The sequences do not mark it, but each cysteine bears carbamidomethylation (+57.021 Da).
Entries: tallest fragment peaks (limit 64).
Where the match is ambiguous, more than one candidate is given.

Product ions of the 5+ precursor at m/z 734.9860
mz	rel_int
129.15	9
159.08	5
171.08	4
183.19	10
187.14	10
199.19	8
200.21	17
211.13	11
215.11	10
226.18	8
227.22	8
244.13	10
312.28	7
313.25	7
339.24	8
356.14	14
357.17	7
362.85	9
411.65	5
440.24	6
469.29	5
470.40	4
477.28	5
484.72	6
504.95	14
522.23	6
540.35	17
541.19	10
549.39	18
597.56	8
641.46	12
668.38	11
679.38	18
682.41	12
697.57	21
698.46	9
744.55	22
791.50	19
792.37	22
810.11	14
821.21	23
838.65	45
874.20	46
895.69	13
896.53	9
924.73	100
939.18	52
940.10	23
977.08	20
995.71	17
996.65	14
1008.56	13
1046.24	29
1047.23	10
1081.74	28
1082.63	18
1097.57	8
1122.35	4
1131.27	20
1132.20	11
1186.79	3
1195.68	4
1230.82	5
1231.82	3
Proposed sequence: QSKPVTTPEEIAQVATISANGDKDIGNIISDAMKK as its M+1 isotope
Match confidence: 0.85
Alternative assignments: something unlisted (prob. 0.15)
Molecular formula: C156H265N43O56S | Monoisotopic mass: 3668.8931 Da | Share of listed intensity explained: 32% | Backbone bonds with an ion: 13 of 34 | From protein: 60 kDa heat shock protein, mitochondrial (Hspd1, P63038) | Protein positions: 158-192 | Measured neutral mass: 3669.894 Da (M+1 peak)
Annotated peaks:
y1-H2O 129.15
b2-NH3 199.19
y4 477.28
b9(2+) 484.72
b5-H2O 522.23
b5 540.35
b10(2+) 549.39
y17(3+) 597.56
b6 or b12(2+) 641.46
y6 679.38
y7 792.37
y17(2+) 895.69
y18(2+) 939.18
y19(2+) 995.71
y20(2+) 1046.24
y21(2+) 1081.74
b10 1097.57
y22-H2O(2+) 1122.35
y22(2+) 1131.27
y24(2+) 1230.82

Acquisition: Derived from Mus musculus. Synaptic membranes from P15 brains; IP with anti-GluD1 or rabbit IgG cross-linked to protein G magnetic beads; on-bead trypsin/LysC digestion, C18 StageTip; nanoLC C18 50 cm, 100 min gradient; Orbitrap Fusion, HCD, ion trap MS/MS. Digestion enzyme: trypsin. Data were collected with HCD fragmentation on Orbitrap Fusion Lumos. Low-resolution MS/MS; allow 0.5 m/z on fragment masses.